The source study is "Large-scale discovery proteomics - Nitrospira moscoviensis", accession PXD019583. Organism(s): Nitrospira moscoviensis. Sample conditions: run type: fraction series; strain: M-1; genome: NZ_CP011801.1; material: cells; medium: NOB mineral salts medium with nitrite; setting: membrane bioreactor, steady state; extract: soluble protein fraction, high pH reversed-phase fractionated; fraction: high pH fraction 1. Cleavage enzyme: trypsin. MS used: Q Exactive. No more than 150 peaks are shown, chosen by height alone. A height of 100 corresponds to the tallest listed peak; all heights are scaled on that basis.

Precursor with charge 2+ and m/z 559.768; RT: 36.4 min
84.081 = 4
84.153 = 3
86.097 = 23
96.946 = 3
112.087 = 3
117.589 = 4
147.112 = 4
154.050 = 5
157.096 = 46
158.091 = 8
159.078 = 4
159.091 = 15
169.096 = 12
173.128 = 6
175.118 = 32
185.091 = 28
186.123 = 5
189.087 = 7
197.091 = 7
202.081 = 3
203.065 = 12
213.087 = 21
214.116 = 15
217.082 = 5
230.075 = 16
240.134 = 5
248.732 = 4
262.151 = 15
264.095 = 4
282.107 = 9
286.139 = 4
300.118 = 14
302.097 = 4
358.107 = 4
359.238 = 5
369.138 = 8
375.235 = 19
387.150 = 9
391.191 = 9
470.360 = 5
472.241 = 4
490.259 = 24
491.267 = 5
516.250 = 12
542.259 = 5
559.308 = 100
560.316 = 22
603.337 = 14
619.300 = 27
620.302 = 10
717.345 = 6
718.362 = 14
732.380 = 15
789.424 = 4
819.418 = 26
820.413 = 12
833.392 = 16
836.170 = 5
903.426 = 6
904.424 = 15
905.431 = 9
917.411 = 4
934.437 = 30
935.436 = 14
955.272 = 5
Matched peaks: 175.118 y1 | 375.235 y3 | 490.259 y4 | 619.300 y5 | 732.380 y6 | 819.418 y7 | 934.437 y8 | 516.250 y9^2+ | 185.091 b2 | 300.118 b3 | 387.150 b4 | 158.091 y1-NH3 | 472.241 y4-H2O | 917.411 y8-NH3 | 282.107 b3-H2O | 369.138 b4-H2O | 157.096 a2 | 203.065 int DS | 213.087 int PD | 86.097 imm(L/I) | 112.087 imm(R-NH3) | 491.267 y4 M+1 | 620.302 y5 M+1 | 935.436 y8 M+1
What it could be:
- SPDSIEDSIR | very strong
Mods: none
Explained intensity: 49%
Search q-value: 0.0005
Observed mass: 1117.521 Da
Order not fixed by the main ion series: S8-I9